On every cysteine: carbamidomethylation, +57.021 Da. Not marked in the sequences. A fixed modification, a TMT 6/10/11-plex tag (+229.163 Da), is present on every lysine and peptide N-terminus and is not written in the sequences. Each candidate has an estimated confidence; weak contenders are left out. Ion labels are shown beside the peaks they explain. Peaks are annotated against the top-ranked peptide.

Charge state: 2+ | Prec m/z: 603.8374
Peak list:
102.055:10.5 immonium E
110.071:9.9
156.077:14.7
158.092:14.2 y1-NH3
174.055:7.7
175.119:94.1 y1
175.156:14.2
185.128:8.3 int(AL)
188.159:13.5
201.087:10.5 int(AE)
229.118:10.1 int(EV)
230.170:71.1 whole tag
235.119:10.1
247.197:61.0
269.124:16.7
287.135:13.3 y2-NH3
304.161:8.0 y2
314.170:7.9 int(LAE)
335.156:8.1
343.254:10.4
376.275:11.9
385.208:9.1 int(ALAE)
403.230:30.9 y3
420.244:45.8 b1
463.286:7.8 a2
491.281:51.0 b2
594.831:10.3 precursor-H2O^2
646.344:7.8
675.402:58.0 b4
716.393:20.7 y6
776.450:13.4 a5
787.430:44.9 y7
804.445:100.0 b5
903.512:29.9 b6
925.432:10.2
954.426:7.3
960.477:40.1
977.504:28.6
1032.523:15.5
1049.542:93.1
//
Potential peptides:
1. W(+3.99)ALAEVER - highly likely, 90%
Elemental formula: C51[13C]4H88N13[15N]O16
Backbone bonds with an ion: 6 of 7
Precursor neutral mass: 1205.660 Da
Residues the ladder does not order: L3-A4

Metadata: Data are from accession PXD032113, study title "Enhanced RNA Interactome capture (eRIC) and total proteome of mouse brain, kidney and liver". Source species: Mus musculus. Recorded for this sample: strain: C57BL/6J; genotype: wild type. The digestion used trypsin. Run on Orbitrap Fusion Lumos.